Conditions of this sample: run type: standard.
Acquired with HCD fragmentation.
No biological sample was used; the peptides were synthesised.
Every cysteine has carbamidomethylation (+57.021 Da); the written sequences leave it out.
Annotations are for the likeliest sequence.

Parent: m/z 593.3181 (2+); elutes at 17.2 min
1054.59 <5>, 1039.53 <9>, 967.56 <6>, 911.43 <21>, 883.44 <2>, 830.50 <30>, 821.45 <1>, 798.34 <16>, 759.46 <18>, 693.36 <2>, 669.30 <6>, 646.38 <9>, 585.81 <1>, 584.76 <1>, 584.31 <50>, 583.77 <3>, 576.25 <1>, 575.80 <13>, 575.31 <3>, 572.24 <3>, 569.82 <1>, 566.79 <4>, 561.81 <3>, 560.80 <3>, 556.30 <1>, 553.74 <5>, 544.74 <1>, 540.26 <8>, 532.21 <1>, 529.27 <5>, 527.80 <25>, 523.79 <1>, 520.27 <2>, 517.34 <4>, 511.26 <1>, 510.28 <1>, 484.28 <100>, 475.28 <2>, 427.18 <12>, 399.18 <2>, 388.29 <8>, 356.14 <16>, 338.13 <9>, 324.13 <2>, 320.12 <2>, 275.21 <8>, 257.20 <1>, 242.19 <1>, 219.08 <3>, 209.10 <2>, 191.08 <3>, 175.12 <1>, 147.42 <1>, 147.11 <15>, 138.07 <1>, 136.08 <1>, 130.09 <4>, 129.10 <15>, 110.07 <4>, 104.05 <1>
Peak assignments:
ion	m/z
y(1) +K	147.11
y(2) +K	275.21
y(3) +I	388.29
y(4) +E	517.34
y(5) +E	646.38
y(6) +L	759.46
y(7) +A	830.50
y(8) +H	967.56
y(8)²⁺	484.28
y(9) +S	1054.59
y(9)²⁺	527.80
b(2) +MS	219.08
b(3) +H	356.14
b(4) +A	427.18
b(5) +L	540.26
b(6) +E	669.30
b(7) +E	798.34
b(8) +I	911.43
b(9) +K	1039.53
b(9)²⁺	520.27
y(1)-H2O	129.10
y(1)-NH3	130.09
y(2)-H2O	257.20
y(8)-H2O²⁺	475.28
b(3)-H2O	338.13
b(9)-H2O²⁺	511.26
a(2)	191.08
a(4)	399.18
a(8)	883.44
parent-H2O²⁺	584.31
int. HA	209.10
int. IK	242.19
imm M	104.05
imm H	110.07
Proposed sequence: MSHALEEIKK
ID confidence: 99%
PTMs: none
Elemental formula: C51H88N14O16S
Calculated mass: 1184.6223 Da
Precursor mass error: -0.6 ppm
Matched intensity: 87%
Bond coverage: 9 of 9
Neutral mass: 1184.622 Da
Stretches of unproven order: none